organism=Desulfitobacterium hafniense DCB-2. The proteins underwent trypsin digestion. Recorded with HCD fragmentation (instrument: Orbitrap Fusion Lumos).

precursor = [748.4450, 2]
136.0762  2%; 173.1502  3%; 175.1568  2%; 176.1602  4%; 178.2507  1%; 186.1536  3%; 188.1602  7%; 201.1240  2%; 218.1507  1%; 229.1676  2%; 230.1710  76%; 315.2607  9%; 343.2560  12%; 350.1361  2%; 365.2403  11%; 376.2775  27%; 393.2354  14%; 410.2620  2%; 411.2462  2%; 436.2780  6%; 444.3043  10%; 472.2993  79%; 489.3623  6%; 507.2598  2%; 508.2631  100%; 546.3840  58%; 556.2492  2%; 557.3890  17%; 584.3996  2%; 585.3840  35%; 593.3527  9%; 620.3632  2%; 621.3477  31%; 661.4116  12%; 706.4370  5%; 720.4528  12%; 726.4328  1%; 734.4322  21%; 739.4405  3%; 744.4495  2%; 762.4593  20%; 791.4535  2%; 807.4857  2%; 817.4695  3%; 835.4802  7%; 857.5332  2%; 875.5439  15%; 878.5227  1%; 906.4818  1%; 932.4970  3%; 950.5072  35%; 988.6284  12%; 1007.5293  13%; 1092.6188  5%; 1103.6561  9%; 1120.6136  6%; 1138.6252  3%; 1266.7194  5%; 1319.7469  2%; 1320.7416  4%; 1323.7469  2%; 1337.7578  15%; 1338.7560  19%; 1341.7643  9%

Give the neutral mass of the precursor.
1494.875 Da [(m/z − 1.00728) × 2].

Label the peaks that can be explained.
imm(Y) = 136.0762, whole tag = 230.1710, a1 = 365.2403, y1 = 376.2775, b1 = 393.2354, y2 = 489.3623, b2 = 508.2631, y3 = 546.3840, a3 = 593.3527, b3 = 621.3477, y4 = 661.4116, a4 = 706.4370, b4 = 734.4322, precursor-H2O^2 = 739.4405, y5-H2O = 744.4495, y5 = 762.4593, a5 = 807.4857, b5-H2O = 817.4695, b5 = 835.4802, y6-H2O = 857.5332, y6 = 875.5439, b6-H2O = 932.4970, b6 = 950.5072, y7 = 988.6284, b7 = 1007.5293, a8 = 1092.6188, y8 = 1103.6561, b8 = 1120.6136

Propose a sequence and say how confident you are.
[+229.1629]-YDILTDGLK[+229.1629]
How sure: 99%